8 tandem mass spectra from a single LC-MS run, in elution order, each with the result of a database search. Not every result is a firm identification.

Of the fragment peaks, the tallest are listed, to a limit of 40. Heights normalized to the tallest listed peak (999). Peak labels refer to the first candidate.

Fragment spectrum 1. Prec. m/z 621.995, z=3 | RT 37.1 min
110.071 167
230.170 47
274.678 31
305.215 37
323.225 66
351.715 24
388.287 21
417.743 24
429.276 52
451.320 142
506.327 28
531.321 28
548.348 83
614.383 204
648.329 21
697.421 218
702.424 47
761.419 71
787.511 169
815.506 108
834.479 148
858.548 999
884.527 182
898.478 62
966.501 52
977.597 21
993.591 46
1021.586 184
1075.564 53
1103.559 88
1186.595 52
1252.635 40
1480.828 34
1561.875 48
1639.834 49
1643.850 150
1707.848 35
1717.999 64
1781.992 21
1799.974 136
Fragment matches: 110.071: H immonium; 274.678: b2(2+); 305.215: tag ion; 351.715: b4(2+); 451.320: y1; 531.321: b2-NH3; 548.348: b2; 614.383: y2; 697.421: y3-CH4SO; 702.424: b4; 761.419: y3; 787.511: a5; 815.506: b5; 834.479: y4-CH4SO; 898.478: y4; 966.501: b6; 1075.564: a7; 1103.559: b7; 1186.595: b8-CH4SO; 1252.635: y8-CH4SO
Ranking:
1. [TMTpro]-SRPGLC[Trioxidation]HM[Oxidation]YK[TMTpro] (confidence 90%)
Elemental formula: C67[13C]14H132N18[15N]4O23S2; Matched intensity: 45%; Precursor neutral mass: 1862.963 Da

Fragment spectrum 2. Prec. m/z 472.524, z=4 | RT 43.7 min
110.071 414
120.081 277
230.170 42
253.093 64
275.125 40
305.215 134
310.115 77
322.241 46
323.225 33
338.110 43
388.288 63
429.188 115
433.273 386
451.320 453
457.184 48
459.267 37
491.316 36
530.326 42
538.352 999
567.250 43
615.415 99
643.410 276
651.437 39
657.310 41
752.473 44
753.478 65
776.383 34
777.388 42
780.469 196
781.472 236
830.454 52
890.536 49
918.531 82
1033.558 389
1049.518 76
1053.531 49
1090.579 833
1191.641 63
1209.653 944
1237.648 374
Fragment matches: 110.071: H immonium; 120.081: F immonium; 253.093: internal HN[Deamidated]; 275.125: internal HH; 305.215: tag ion; 310.115: internal HN[Deamidated]G; 433.273: b1; 451.320: y1; 457.184: internal HN[Deamidated]GF; 459.267: b5(2+); 530.326: b2; 538.352: y2; 615.415: a3; 643.410: b3; 651.437: y3; 657.310: internal PIHHN[Deamidated]G; 752.473: a4; 780.469: b4; 781.472: y4-NH3; 1090.579: y7-NH3
Ranking:
1. [TMTpro]-QPIHHN[Deamidated]GFISK[TMTpro] (confidence 90%)
Elemental formula: C74[13C]14H137N19[15N]4O22; Matched intensity: 64%; Precursor neutral mass: 1886.067 Da

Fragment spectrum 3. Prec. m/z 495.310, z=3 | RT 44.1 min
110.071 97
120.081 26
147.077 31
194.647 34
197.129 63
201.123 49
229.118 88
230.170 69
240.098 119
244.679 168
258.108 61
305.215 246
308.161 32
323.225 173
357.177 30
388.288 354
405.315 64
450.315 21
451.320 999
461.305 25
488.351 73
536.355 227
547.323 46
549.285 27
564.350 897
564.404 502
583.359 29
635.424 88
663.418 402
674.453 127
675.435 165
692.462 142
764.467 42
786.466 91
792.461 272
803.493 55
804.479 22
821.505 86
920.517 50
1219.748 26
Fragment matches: 201.123: internal VE-CO; 229.118: internal VE; 240.098: internal EQ-H2O; 258.108: internal EQ; 305.215: tag ion; 357.177: internal VEQ; 405.315: a1; 451.320: y1; 536.355: a2; 547.323: b2-NH3; 564.350: b2; 564.404: y2; 635.424: a3; 663.418: b3; 674.453: y3-H2O; 675.435: y3-NH3; 692.462: y3; 764.467: a4; 792.461: b4; 803.493: y4-H2O; 804.479: y4-NH3; 821.505: y4; 920.517: b5
Ranking:
1. K[TMTpro]MVEQLK[TMTpro] (confidence 70%)
2. [TMTpro]-KMVEQLK[TMTpro] (confidence 15%)
3. something unlisted (confidence 15%)
Same sequence; the site is what is uncertain.
Precursor neutral mass: 1482.908 Da

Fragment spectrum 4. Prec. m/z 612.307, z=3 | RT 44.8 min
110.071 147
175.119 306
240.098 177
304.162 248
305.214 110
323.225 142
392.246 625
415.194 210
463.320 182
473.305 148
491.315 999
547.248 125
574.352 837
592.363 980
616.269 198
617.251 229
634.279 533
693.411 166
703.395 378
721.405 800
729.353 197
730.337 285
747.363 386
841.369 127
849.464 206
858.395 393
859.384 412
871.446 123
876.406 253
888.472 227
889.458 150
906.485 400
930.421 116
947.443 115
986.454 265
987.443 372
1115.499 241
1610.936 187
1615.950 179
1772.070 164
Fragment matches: 175.119: y1; 240.098: internal GAE[Dehydrated]; 304.162: y2; 305.214: tag ion; 392.246: b1; 415.194: y3-H2O; 463.320: a2; 473.305: b2-H2O; 491.315: b2; 547.248: y4; 574.352: b3-H2O; 592.363: b3; 616.269: y5-H2O; 617.251: y5-NH3; 634.279: y5; 693.411: a4; 703.395: b4-H2O; 721.405: b4; 729.353: y6-H2O; 730.337: y6-NH3; 747.363: y6; 841.369: y7-NH3; 849.464: b5; 858.395: y7; 888.472: b6-H2O; 889.458: b6-NH3; 906.485: b6; 986.454: y9
Ranking:
1. [TMTpro]-SVTEQGAE[Dehydrated]LSNEER (confidence 40%)
2. something unlisted (confidence 60%)
Precursor neutral mass: 1833.899 Da

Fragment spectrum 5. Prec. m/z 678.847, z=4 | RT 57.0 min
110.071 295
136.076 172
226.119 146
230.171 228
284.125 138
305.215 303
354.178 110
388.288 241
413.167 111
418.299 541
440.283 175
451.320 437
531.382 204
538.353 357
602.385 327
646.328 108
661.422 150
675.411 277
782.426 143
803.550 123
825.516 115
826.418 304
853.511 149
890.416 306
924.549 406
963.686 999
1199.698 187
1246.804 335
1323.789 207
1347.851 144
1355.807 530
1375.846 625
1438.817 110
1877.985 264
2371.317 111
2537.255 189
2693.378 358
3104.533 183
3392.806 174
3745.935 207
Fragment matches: 305.215: tag ion; 418.299: b1; 602.385: b3; 646.328: y6; 825.516: a6; 826.418: y8-CH4SO; 853.511: b6; 890.416: y8; 924.549: b7
Ranking:
1. [TMTpro]-LPSPT[Dehydrated]AAPQQSASQATPM[Oxidation]TQGQGR (confidence 35%)
2. something unlisted (confidence 65%)
Precursor neutral mass: 2711.359 Da

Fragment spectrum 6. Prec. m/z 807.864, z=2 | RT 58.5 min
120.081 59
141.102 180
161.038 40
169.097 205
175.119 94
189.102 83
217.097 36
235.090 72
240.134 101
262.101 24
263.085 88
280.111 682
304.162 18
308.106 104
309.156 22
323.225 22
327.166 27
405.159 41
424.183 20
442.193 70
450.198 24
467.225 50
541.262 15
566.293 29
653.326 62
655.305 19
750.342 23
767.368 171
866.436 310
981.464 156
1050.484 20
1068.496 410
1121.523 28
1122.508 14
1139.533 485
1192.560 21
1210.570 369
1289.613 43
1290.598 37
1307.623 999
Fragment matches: 120.081: F immonium; 141.102: internal PA-CO; 169.097: internal PA; 175.119: y1; 240.134: internal PAA; 280.111: a2; 304.162: y2; 308.106: b2; 327.166: internal PAAS; 405.159: b3; 442.193: internal PAASD; 450.198: y3-NH3; 467.225: y3; 541.262: internal PAASDV; 566.293: y4; 653.326: y5; 750.342: y6-NH3; 767.368: y6; 866.436: y7; 981.464: y8; 1050.484: y9-H2O; 1068.496: y9; 1121.523: y10-H2O; 1122.508: y10-NH3; 1139.533: y10; 1192.560: y11-H2O; 1210.570: y11; 1289.613: y12-H2O; 1290.598: y12-NH3; 1307.623: y12
Ranking:
1. C[Carbamidomethyl]FPAASDVNSVYER (confidence 99%)
Elemental formula: C69H103N19O24S; Matched intensity: 92%; Precursor neutral mass: 1613.713 Da

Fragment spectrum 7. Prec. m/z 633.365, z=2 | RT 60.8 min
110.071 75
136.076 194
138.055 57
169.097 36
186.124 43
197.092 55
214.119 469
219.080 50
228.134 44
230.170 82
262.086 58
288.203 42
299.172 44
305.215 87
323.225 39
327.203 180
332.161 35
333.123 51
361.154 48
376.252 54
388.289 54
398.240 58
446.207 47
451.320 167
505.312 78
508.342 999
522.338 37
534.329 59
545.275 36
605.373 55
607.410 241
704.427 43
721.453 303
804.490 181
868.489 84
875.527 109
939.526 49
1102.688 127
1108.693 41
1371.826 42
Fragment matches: 186.124: a2; 197.092: b2-NH3; 214.119: b2; 219.080: internal AM[Oxidation]; 228.134: internal NL; 262.086: internal M[Oxidation]N; 299.172: internal NLA; 305.215: tag ion; 327.203: b3; 332.161: internal LAM[Oxidation]; 333.123: internal AM[Oxidation]N; 361.154: internal M[Oxidation]NV; 398.240: b4; 446.207: internal NLAM[Oxidation]; 451.320: y1; 508.342: y2; 545.275: b5; 607.410: y3; 704.427: y4-NH3; 721.453: y4; 804.490: y5-CH4SO; 868.489: y5; 875.527: y6-CH4SO; 939.526: y6
Ranking:
1. VNLAM[Oxidation]NVGK[TMTpro] (confidence 99%)
Elemental formula: C48[13C]7H97N13[15N]2O16S; Matched intensity: 76%; Precursor neutral mass: 1264.715 Da

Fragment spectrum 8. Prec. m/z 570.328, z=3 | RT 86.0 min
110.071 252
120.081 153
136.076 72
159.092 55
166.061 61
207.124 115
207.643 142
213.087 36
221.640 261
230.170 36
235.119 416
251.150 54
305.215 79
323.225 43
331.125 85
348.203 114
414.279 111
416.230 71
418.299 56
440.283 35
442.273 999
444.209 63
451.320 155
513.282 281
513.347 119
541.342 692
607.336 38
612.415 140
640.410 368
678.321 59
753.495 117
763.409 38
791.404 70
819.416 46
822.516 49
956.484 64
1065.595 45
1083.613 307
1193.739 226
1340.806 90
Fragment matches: 110.071: H immonium; 120.081: F immonium; 207.124: internal PH-CO; 221.640: b1(2+); 235.119: internal PH; 251.150: internal HI; 305.215: tag ion; 331.125: internal SQD; 348.203: internal IPH; 414.279: a1; 416.230: y3; 442.273: b1; 444.209: internal LSQD; 513.282: y4; 513.347: a2; 541.342: b2; 612.415: a3; 640.410: b3; 753.495: b4; 822.516: b5-H2O; 956.484: y8; 1065.595: b7-H2O; 1083.613: b7
Ranking:
1. [TMTpro]-HVVLSQDIPHIF (confidence 99%)
Elemental formula: C74[13C]7H126N18[15N]2O20; Matched intensity: 80%; Precursor neutral mass: 1707.962 Da; Termini: one end was not made by the enzyme

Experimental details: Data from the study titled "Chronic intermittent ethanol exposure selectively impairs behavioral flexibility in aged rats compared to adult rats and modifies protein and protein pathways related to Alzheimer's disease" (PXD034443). Biological source: Rattus norvegicus. Sample conditions: material: hippocampus; time: young adult (8 weeks old at start); tmt mix: ethanol gavage and water gavage rats; fraction: 5. Protease used: trypsin. MS instrument: Q Exactive HF.